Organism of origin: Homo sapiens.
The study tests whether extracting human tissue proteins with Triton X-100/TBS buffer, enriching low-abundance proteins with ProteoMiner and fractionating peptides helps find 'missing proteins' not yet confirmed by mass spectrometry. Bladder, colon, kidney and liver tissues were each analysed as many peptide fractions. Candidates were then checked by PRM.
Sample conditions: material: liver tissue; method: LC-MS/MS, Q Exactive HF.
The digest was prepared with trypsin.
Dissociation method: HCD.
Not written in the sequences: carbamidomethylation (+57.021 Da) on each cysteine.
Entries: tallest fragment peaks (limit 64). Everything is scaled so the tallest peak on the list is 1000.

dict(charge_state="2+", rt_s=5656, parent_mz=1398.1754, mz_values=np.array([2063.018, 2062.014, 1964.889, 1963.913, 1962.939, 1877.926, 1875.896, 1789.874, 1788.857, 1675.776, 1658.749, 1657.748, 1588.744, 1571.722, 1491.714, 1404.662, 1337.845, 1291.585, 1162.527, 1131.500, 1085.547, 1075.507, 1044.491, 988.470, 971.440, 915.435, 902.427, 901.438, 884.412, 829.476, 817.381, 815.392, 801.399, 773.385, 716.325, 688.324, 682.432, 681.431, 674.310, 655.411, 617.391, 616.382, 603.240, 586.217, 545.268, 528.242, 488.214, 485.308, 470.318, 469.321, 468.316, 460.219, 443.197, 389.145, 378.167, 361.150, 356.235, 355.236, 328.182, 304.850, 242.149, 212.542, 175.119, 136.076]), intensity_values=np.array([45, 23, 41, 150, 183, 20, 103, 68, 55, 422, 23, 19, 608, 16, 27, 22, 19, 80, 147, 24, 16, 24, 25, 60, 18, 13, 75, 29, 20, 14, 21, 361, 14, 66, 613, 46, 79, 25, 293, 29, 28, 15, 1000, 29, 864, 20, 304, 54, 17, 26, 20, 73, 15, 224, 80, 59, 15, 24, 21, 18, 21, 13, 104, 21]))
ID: QNYVDLVSSLSPSLESSSQVEPGTDR selected as M+1
Probability correct: 90%
PTMs: none
Elemental formula: C117H188N32O47
Matched intensity: 86%
Cleavages seen: 16 of 25
Protein's organism: Homo sapiens
Residues whose order the peaks leave open: Q1-L6, P12-S13, P22-D25
Fragment assignments:
175.119 y1
545.268 y5
674.310 y6
773.385 y7
901.438 y8
988.470 y9
1075.507 y10
1162.527 y11
1291.585 y12
1404.662 y13
1588.744 y15
1675.776 y16
1788.857 y17
1875.896 y18
1962.939 y19
2062.014 y20
528.242 y5-17
884.412 y8-17
971.440 y9-17
1571.722 y15-17
1657.748 y16-18
1658.749 y16-17
389.145 b3-17
488.214 b4-17
603.240 b5-17
716.325 b6-17
815.392 b7-17
902.427 b8-17
378.167 int YVD
136.076 imm(Y)
1789.874 y17 iso1
2063.018 y20 iso1